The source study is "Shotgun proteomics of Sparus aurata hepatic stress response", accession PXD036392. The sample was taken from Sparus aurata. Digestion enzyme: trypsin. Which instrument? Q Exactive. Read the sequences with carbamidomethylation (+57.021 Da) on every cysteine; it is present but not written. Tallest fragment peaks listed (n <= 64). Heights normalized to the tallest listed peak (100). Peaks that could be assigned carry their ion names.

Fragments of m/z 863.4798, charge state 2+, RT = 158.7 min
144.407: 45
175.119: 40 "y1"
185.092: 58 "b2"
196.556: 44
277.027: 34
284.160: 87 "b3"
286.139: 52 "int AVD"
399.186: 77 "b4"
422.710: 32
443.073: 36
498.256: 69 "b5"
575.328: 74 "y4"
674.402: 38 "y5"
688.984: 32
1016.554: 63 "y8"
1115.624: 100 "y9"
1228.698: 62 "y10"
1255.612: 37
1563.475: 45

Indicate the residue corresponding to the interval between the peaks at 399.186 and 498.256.
The difference is 99.070, which corresponds to valine (V), residue mass 99.068.

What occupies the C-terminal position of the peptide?
R = arginine.

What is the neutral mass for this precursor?
With 1.00728 as the proton mass, (m/z − 1.00728) × 2 = 1724.945 Da.

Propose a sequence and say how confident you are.
#1 (+42.01)-AAVDVIVDNLVTLWR: 99%